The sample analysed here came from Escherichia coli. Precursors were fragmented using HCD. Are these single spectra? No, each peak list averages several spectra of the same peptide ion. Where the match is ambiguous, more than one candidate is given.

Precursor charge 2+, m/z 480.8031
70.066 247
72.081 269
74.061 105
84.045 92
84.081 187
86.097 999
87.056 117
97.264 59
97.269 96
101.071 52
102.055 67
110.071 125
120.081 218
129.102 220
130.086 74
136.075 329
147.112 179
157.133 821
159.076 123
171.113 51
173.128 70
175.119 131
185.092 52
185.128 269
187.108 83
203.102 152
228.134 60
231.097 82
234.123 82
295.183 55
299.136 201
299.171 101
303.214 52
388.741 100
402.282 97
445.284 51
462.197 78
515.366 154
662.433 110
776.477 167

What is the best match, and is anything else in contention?
ALNFLVRK [high, 99%]

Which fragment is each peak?
147.112 = y1+, 303.214 = y2+, 402.282 = y3+, 515.366 = y4+, 662.433 = y5+, 776.477 = y6+, 388.741 = y6++, 445.284 = y7++, 185.128 = b2+, 299.171 = b3+, 129.102 = y1-H2O+, 130.086 = y1-NH3+, 157.133 = a2+, 228.134 = LN internal, 72.081 = imm. V, 84.081 = imm. K-NH3, 86.097 = imm. L/I, 87.056 = imm. N, 120.081 = imm. F

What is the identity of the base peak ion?
The signal at m/z 86.097 is annotated imm. L/I: the immonium ion of leucine or isoleucine.

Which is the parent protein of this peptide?
Magnesium transport protein CorA (corA, P0ABI4), residues 198 to 205.